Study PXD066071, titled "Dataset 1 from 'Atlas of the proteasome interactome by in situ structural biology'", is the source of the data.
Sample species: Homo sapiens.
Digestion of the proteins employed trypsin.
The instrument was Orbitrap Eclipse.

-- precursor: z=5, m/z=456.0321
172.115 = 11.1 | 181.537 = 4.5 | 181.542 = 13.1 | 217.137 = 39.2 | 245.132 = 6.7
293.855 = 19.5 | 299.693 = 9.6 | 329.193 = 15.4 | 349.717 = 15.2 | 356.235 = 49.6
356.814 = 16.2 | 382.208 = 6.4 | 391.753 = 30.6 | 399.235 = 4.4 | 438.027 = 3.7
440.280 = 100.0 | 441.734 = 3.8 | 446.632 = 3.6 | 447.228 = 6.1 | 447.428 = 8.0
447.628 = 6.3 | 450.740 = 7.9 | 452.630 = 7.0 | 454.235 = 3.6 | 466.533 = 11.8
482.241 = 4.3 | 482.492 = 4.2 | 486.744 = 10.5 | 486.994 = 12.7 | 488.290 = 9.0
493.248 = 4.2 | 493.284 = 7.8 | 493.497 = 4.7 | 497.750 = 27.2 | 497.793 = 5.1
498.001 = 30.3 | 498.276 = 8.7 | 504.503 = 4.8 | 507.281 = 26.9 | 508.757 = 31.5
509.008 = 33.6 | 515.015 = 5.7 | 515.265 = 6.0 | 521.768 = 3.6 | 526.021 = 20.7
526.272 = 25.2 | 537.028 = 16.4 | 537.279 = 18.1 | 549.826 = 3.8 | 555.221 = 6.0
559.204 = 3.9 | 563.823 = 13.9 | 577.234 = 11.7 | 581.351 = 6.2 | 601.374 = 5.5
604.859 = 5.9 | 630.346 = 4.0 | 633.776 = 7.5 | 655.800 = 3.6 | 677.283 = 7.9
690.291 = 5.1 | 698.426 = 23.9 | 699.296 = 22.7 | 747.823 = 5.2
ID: MIMATNRPDTLDPALLRPGR, carrying a calcium ion in place of two protons (+37.947 Da) at an undetermined site 40%
Measured neutral mass: 2275.124 Da
Annotation:
m/z 217.137: a2
m/z 245.132: b2
m/z 293.855: y8^3+
m/z 299.693: y5^2+
m/z 329.193: y3
m/z 356.235: y6^2+
m/z 391.753: y7^2+
m/z 440.280: y8^2+
m/z 452.630: parent-17^5+
m/z 497.793: y9^2+
m/z 581.351: y5-17
m/z 604.859: y11^2+
m/z 690.291: b12-18^2+
m/z 699.296: b12^2+
m/z 747.823: b13^2+